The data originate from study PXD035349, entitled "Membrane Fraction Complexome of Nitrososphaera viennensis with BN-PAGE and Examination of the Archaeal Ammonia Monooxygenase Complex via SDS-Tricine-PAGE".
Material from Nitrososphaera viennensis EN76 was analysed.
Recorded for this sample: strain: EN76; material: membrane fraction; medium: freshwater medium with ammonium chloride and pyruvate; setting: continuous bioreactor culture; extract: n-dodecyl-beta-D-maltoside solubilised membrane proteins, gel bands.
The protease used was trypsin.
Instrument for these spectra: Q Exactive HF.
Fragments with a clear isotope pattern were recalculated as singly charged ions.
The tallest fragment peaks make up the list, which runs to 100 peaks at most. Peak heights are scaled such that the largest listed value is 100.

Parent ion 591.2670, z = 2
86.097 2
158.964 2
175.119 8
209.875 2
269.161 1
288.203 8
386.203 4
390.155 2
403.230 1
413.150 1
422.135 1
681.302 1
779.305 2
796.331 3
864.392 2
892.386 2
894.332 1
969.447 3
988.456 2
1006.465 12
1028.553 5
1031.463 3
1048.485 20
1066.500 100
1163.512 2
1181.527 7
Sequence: no reliable match